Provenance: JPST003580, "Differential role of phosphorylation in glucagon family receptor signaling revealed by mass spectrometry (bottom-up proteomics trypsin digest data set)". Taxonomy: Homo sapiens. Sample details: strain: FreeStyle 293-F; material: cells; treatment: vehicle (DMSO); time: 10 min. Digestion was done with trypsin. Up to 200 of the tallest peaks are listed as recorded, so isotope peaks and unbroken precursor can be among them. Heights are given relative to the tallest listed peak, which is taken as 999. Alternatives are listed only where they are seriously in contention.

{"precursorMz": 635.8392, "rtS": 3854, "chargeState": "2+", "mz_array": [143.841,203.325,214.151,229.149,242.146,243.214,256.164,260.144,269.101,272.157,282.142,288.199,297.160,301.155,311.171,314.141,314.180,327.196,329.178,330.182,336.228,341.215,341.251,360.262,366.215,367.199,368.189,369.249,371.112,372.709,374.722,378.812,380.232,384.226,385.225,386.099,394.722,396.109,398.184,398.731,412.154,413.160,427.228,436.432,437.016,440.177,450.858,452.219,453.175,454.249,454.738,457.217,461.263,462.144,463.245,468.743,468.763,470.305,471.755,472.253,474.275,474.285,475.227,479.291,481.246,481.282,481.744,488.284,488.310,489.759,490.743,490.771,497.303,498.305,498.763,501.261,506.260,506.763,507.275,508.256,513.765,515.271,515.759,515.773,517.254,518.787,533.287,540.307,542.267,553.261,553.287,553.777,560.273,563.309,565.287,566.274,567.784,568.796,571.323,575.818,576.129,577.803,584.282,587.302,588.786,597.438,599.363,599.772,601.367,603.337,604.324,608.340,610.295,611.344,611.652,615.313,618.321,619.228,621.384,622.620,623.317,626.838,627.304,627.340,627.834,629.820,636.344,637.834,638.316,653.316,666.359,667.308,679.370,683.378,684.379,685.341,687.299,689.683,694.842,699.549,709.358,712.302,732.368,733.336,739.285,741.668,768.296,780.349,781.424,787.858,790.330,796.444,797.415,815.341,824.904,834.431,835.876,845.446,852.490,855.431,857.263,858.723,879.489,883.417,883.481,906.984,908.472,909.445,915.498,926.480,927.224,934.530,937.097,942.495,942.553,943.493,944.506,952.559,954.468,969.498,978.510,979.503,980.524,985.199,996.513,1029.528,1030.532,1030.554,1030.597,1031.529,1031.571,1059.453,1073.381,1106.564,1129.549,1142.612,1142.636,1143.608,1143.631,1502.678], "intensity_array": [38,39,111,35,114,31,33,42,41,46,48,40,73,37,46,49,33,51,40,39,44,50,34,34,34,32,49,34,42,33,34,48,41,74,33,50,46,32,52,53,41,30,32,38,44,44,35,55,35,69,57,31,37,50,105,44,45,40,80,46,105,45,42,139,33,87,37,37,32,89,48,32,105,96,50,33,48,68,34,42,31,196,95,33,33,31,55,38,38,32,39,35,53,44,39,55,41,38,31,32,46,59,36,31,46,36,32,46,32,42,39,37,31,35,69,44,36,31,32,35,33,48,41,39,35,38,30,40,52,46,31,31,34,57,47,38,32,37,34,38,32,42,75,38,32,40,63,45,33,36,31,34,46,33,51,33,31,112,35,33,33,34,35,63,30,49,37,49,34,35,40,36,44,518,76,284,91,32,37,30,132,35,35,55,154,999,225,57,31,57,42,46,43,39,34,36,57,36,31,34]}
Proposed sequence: (cam)-ALSPLEEWLR
ID confidence: 0.75
Close rivals: other (0.25)
Neutral mass: 1269.664 Da
Explained peaks: 288.20 [y2], 474.29 [y3], 732.37 [y5], 845.45 [y6], 942.50 [y7], 471.76 [y7²⁺], 1029.53 [y8], 515.27 [y8²⁺], 1142.64 [y9], 242.15 [b2], 329.18 [b3], 797.42 [b7], 463.25 [y7-NH3²⁺], 506.26 [y8-H2O²⁺], 506.76 [y8-NH3²⁺], 563.31 [y9-NH3²⁺], 311.17 [b3-H2O], 214.15 [a2], 626.84 [precursor-H2O²⁺], 472.25 [y7²⁺ iso1], 515.77 [y8²⁺ iso1], 627.34 [precursor-H2O²⁺ iso1], 943.49 [y7 iso1], 1030.53 [y8 iso1], 1031.53 [y8 iso2], 1143.63 [y9 iso1]